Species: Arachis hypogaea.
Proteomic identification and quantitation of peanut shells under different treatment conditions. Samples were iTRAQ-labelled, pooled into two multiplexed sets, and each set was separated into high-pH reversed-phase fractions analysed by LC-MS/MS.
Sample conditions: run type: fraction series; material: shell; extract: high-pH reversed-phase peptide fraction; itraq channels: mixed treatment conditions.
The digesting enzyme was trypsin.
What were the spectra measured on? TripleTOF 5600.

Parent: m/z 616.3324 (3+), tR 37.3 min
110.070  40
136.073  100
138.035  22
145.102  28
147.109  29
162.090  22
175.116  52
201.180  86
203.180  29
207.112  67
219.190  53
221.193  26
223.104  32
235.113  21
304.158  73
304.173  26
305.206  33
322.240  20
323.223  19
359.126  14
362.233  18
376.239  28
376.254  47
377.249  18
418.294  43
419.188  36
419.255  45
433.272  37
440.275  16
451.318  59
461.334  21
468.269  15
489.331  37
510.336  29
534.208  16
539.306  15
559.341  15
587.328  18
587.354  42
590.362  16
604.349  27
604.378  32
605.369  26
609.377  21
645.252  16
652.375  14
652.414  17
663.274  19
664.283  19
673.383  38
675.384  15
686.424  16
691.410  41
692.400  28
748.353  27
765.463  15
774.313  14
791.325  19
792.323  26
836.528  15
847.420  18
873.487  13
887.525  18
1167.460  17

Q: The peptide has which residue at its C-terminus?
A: Residue: arginine (R).

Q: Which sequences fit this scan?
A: [iTRAQ8plex]-GGPAVSNIVDSLEER
P(correct): 99%
Close rivals: none found

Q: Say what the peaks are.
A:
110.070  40 [?]
136.073  100 [?]
138.035  22 [?]
145.102  28 [?]
147.109  29 [?]
162.090  22 [?]
175.116  52 [y_1+]
201.180  86 [?]
203.180  29 [?]
207.112  67 [?]
219.190  53 [?]
221.193  26 [?]
223.104  32 [?]
235.113  21 [?]
304.158  73 [y_2+]
304.173  26 [?]
305.206  33 [?]
322.240  20 [?]
323.223  19 [?]
359.126  14 [?]
362.233  18 [b_1+]
376.239  28 [?]
376.254  47 [?]
377.249  18 [?]
418.294  43 [?]
419.188  36 [?]
419.255  45 [b_2+]
433.272  37 [?]
440.275  16 [?]
451.318  59 [?]
461.334  21 [?]
468.269  15 [?]
489.331  37 [?]
510.336  29 [?]
534.208  16 [?]
539.306  15 [?]
559.341  15 [?]
587.328  18 [?]
587.354  42 [b_4+]
590.362  16 [?]
604.349  27 [?]
604.378  32 [?]
605.369  26 [?]
609.377  21 [?]
645.252  16 [?]
652.375  14 [?]
652.414  17 [?]
663.274  19 [?]
664.283  19 [?]
673.383  38 [?]
675.384  15 [?]
686.424  16 [b_5+]
691.410  41 [?]
692.400  28 [?]
748.353  27 [y_6+]
765.463  15 [?]
774.313  14 [?]
791.325  19 [?]
792.323  26 [?]
836.528  15 [?]
847.420  18 [y_7+]
873.487  13 [?]
887.525  18 [?]
1167.460  17 [?]

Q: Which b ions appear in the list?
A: b1, b2, b4 and b5.